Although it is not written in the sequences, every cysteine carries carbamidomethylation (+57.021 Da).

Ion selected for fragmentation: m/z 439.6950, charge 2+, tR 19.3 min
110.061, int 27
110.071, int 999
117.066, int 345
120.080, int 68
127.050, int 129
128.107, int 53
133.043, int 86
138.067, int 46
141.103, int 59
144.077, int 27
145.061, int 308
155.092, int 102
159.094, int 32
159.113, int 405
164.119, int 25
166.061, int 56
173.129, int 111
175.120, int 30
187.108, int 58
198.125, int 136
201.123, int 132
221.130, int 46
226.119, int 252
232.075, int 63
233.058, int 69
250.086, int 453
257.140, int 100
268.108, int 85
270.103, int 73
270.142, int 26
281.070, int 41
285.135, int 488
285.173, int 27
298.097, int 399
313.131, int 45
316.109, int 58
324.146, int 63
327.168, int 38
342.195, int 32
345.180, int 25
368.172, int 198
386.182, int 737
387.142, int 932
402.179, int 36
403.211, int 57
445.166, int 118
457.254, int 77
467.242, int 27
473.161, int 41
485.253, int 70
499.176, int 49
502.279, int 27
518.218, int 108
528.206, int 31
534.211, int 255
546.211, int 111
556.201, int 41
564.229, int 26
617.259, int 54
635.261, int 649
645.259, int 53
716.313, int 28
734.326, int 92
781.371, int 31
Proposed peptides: {"GSVTFHCA": "99%"}
Modified residues: only the fixed ones | Theoretical neutral mass: 877.3752 Da | Backbone bonds with an ion: 5 of 7 | Organism: Homo sapiens | Precursor neutral mass: 877.375 Da | Peptide ends: one end was not made by the enzyme
Fragment annotation:
m/z 110.071: immonium H
m/z 117.066: a2
m/z 120.080: immonium F
m/z 127.050: b2-H2O
m/z 133.043: immonium C(cam)
m/z 145.061: b2
m/z 159.113: SV-CO internal
m/z 173.129: VT-CO internal
m/z 187.108: SV internal
m/z 201.123: VT internal
m/z 226.119: b3-H2O
m/z 232.075: y2-H2O
m/z 250.086: y2
m/z 257.140: FH-CO internal
m/z 270.103: HC-CO internal
m/z 285.135: FH internal
m/z 298.097: HC internal
m/z 327.168: b4-H2O
m/z 345.180: b4
m/z 368.172: TFH-H2O internal
m/z 386.182: TFH internal
m/z 387.142: y3
m/z 402.179: y7-H2O++
m/z 445.166: FHC internal
m/z 485.253: VTFH internal
m/z 534.211: y4
m/z 546.211: TFHC internal
m/z 635.261: y5
m/z 716.313: y6-H2O
m/z 734.326: y6

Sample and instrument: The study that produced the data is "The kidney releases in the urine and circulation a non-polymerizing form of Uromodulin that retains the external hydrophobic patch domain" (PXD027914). This one is from Homo sapiens. Sample conditions: material: urine; method: Orbitrap Exploris 480, FAIMS 3 compensation voltages, 180 min gradient. Digestion enzyme: trypsin. Fragmentation by HCD.